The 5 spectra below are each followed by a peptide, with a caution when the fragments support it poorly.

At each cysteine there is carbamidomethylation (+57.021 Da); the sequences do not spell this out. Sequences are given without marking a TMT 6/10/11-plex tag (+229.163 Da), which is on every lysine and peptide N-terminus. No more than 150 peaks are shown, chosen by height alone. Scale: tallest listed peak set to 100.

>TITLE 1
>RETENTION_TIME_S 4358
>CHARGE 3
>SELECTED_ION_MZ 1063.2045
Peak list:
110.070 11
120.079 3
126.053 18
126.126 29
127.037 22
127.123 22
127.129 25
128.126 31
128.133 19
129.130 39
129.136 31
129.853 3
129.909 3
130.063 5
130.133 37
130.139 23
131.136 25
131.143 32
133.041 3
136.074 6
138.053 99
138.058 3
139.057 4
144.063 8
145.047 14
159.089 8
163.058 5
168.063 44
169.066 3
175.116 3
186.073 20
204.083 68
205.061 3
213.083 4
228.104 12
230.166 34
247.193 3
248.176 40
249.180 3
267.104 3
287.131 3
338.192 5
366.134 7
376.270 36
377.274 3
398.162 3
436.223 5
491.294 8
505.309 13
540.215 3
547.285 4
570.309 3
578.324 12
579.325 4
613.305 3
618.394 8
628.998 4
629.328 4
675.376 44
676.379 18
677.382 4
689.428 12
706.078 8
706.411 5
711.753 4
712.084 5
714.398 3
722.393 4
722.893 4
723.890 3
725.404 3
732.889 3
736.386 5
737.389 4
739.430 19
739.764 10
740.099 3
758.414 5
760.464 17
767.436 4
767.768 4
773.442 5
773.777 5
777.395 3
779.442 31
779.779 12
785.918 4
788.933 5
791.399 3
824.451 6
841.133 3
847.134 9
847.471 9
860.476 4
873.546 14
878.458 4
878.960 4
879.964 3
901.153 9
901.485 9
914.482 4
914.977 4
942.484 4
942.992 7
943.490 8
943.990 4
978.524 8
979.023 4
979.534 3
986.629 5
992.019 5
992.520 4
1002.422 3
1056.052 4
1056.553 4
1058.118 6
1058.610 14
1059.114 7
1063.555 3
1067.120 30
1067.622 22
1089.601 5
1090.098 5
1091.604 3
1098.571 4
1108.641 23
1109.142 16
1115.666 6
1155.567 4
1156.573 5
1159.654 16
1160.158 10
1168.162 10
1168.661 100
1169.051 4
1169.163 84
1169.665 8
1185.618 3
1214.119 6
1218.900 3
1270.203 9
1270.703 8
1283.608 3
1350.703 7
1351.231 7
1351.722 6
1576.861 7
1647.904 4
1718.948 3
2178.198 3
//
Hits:
1. NSTKEEILAALEK, glycosylated (about 1054 Da of glycan, composition uncertain) - 0.90
Fragment ions:
126.126,tag reporter
127.123,tag reporter
127.129,tag reporter
128.126,tag reporter
128.133,tag reporter
129.130,tag reporter
129.136,tag reporter
130.133,tag reporter
130.139,tag reporter
131.136,tag reporter
131.143,tag reporter
138.053,oxonium HexNAc fragment
139.057,oxonium HexNAc fragment isotope
144.063,oxonium HexNAc fragment
168.063,oxonium HexNAc-2H2O
169.066,oxonium HexNAc-2H2O isotope
186.073,oxonium HexNAc-H2O
204.083,oxonium HexNAc
230.166,tag ion
366.134,oxonium HexHexNAc
376.270,y1
377.274,y1 isotope
505.309,y2
618.394,y3
675.376,internal STKE
676.379,internal STKE isotope
677.382,internal STKE 2nd isotope
689.428,y4
711.753,Y0+++
712.084,Y0+++ isotope
714.398,b9-NH3++
760.464,y5
779.442,Y1+++
779.779,Y1+++ isotope
847.134,Y2+++
847.471,Y2+++ isotope
873.546,y6
901.153,Y3+++
901.485,Y3+++ isotope
986.629,y7
1067.120,Y0++
1067.622,Y0++ isotope
1115.666,y8
1168.661,Y1++
1169.163,Y1++ isotope
1169.665,Y1++ 2nd isotope
1270.203,Y2++
1270.703,Y2++ isotope
1351.231,Y3++
1351.722,Y3++ isotope

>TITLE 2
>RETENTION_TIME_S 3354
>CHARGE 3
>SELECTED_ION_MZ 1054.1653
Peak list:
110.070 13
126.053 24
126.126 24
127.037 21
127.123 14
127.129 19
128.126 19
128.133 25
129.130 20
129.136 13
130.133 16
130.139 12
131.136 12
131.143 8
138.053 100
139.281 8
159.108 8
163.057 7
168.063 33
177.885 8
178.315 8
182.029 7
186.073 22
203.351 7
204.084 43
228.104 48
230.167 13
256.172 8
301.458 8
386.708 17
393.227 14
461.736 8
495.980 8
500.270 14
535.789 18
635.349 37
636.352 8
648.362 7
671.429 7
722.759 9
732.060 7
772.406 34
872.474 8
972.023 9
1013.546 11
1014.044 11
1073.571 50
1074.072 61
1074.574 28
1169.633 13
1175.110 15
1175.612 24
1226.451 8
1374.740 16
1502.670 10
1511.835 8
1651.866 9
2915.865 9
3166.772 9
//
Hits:
1. YLEHVQAVITVNATR carrying about 1216 Da of N-glycan of unsettled composition, taking the precursor as the M+1 isotope peak - 0.90
Fragment ions:
110.070,immonium H
126.126,tag reporter
127.123,tag reporter
127.129,tag reporter
128.126,tag reporter
128.133,tag reporter
129.130,tag reporter
129.136,tag reporter
130.133,tag reporter
130.139,tag reporter
131.136,tag reporter
131.143,tag reporter
138.053,oxonium HexNAc fragment
168.063,oxonium HexNAc-2H2O
186.073,oxonium HexNAc-H2O
204.084,oxonium HexNAc
230.167,tag ion
386.708,b4++
393.227,b1
500.270,b6++
535.789,b7++
635.349,b3
636.352,b3 isotope
648.362,Y0+++
772.406,b4
1073.571,Y1++
1074.072,Y1++ isotope
1074.574,Y1++ 2nd isotope
1169.633,b8
1175.110,Y2++
1175.612,Y2++ isotope

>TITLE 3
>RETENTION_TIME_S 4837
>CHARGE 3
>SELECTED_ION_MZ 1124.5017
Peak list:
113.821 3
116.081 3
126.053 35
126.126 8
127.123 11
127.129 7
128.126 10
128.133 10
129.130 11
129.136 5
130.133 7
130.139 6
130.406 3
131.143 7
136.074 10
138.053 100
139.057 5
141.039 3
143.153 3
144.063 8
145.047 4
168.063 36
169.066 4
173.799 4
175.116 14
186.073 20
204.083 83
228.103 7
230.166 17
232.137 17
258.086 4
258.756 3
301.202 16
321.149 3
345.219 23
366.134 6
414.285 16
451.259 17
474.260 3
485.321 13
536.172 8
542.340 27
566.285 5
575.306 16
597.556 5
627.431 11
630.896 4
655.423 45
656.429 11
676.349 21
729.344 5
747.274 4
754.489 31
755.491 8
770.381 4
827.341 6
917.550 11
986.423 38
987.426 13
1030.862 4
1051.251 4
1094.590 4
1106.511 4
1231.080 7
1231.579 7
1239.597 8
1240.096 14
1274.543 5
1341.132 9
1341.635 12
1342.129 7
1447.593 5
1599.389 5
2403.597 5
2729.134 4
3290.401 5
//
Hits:
1. ALAGLVYNSSGTEPCYDIYR, glycosylated (about 892 Da of glycan, composition uncertain), taking the precursor as the M+1 isotope peak - 0.90
Fragment ions:
126.126,tag reporter
127.123,tag reporter
127.129,tag reporter
128.126,tag reporter
128.133,tag reporter
129.130,tag reporter
129.136,tag reporter
130.133,tag reporter
130.139,tag reporter
131.143,tag reporter
136.074,immonium Y
138.053,oxonium HexNAc fragment
139.057,oxonium HexNAc fragment isotope
144.063,oxonium HexNAc fragment
168.063,oxonium HexNAc-2H2O
169.066,oxonium HexNAc-2H2O isotope
175.116,y1
186.073,oxonium HexNAc-H2O
204.083,oxonium HexNAc
230.166,tag ion
258.086,internal PC
301.202,b1
366.134,oxonium HexHexNAc
414.285,b2
451.259,y3
485.321,b3
536.172,internal PCYD
542.340,b4
566.285,y4
627.431,a5
655.423,b5
656.429,b5 isotope
729.344,y5
754.489,b6
755.491,b6 isotope
917.550,b7
986.423,y7
987.426,y7 isotope
1239.597,Y0++
1240.096,Y0++ isotope
1341.132,Y1++
1341.635,Y1++ isotope
1342.129,Y1++ 2nd isotope
1447.593,y12

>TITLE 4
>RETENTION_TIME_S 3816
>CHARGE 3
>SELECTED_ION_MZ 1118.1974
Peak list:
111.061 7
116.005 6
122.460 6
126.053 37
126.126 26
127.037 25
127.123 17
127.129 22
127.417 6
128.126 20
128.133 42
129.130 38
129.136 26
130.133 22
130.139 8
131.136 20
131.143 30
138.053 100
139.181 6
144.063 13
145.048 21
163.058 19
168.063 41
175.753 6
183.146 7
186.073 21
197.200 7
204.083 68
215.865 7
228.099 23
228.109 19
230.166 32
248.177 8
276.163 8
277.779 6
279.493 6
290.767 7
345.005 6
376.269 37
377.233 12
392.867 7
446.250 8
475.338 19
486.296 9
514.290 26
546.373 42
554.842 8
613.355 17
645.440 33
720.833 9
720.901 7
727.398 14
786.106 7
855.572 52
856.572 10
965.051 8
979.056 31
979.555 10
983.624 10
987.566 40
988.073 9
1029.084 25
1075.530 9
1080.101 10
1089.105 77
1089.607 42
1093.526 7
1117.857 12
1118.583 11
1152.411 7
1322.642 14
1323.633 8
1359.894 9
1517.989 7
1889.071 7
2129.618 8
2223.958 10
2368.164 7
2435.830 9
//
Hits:
1. FHVNYTQPLVAVK, glycosylated (about 1378 Da of glycan, composition uncertain) - 0.90
Fragment ions:
126.126,tag reporter
127.123,tag reporter
127.129,tag reporter
128.126,tag reporter
128.133,tag reporter
129.130,tag reporter
129.136,tag reporter
130.133,tag reporter
130.139,tag reporter
131.136,tag reporter
131.143,tag reporter
138.053,oxonium HexNAc fragment
144.063,oxonium HexNAc fragment
168.063,oxonium HexNAc-2H2O
186.073,oxonium HexNAc-H2O
204.083,oxonium HexNAc
230.166,tag ion
376.269,y1
377.233,b1
475.338,y2
486.296,a2
514.290,b2
546.373,y3
613.355,b3
645.440,y4
727.398,b4
855.572,y6
856.572,y6 isotope
987.566,Y0++
988.073,Y0++ isotope
1089.105,Y1++
1089.607,Y1++ isotope

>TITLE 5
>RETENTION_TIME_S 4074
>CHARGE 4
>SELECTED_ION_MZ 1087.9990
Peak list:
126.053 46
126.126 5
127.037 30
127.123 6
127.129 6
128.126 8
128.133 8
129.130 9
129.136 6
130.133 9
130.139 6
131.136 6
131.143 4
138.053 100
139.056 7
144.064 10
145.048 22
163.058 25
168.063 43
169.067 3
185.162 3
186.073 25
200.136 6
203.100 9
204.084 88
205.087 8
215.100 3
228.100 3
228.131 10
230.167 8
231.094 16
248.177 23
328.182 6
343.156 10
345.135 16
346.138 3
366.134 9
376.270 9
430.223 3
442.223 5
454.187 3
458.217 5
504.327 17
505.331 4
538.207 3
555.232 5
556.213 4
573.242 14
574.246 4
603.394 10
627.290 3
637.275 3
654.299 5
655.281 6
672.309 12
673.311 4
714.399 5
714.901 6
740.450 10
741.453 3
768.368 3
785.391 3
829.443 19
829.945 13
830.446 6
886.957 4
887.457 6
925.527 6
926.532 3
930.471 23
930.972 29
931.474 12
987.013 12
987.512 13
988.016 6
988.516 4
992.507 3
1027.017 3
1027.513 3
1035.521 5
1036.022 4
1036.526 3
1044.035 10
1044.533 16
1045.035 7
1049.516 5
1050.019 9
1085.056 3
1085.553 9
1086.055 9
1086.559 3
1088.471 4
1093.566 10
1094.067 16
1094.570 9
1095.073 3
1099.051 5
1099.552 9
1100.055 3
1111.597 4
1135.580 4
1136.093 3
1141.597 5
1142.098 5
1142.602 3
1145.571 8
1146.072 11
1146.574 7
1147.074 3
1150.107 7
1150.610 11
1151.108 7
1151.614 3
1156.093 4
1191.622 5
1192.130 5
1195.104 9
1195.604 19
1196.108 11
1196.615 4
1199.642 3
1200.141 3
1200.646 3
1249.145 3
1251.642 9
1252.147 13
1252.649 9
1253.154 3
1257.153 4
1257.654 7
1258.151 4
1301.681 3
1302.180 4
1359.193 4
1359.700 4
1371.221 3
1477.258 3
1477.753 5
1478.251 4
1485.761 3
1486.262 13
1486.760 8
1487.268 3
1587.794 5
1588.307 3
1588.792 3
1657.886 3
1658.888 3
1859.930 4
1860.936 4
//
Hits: no confident match

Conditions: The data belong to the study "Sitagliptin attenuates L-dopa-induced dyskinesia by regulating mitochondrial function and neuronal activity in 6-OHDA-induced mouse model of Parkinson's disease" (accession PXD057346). The sample is from Mus musculus. Cleaved with trypsin. These are HCD spectra acquired on Orbitrap Exploris 240.